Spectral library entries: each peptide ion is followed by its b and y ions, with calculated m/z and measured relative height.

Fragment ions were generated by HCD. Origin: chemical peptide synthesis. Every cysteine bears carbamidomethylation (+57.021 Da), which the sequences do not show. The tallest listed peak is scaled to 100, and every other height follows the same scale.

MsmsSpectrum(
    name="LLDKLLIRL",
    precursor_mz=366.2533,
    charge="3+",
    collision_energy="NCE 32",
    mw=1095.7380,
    mz_array=np.array([132.102, 227.175, 288.203, 378.279, 401.287, 435.792, 470.297, 483.329, 492.334, 514.371, 583.381, 627.455, 755.550, 870.577]),
    intensity_array=np.array([5, 8, 17, 8, 48, 8, 11, 1, 5, 100, 4, 82, 18, 17]),
    assignment=["y1", "b2", "y2", "y6++", "y3", "y7++", "b4", "b8++", "y8++", "y4", "b5", "y5", "y6", "y7"]
)

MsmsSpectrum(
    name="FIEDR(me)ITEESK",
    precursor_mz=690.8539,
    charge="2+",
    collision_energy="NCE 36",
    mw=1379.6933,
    mz_array=np.array([147.113, 234.145, 261.160, 363.187, 496.256, 593.278, 617.320, 675.346, 889.478, 1018.520, 1120.548, 1147.563, 1233.632, 1234.595]),
    intensity_array=np.array([49, 100, 13, 8, 6, 9, 7, 11, 9, 52, 59, 88, 9, 27]),
    assignment=["y1", "y2", "b2", "y3", "y8++", "y5", "y10++", "b5", "b7", "b8", "y9", "b9", "y10", "b10"]
)

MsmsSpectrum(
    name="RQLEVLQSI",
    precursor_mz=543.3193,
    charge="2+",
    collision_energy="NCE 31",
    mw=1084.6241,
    mz_array=np.array([132.102, 219.134, 264.150, 285.167, 313.685, 347.193, 370.227, 398.251, 477.772, 527.294, 626.362, 739.446, 867.505, 954.537]),
    intensity_array=np.array([26, 55, 2, 2, 3, 7, 4, 4, 4, 37, 100, 95, 80, 13]),
    assignment=["y1", "y2", "b4++", "b2", "b5++", "y3", "b6++", "b3", "b8++", "b4", "b5", "b6", "b7", "b8"]
)

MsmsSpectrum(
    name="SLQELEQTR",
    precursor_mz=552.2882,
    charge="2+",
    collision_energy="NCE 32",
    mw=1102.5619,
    mz_array=np.array([175.119, 201.123, 276.167, 323.680, 329.182, 404.225, 452.230, 458.225, 533.268, 571.309, 646.352, 775.394, 903.453]),
    intensity_array=np.array([11, 35, 17, 7, 13, 36, 3, 9, 61, 2, 70, 100, 87]),
    assignment=["y1", "b2", "y2", "y5++", "b3", "y3", "y7++", "b4", "y4", "b5", "y5", "y6", "y7"]
)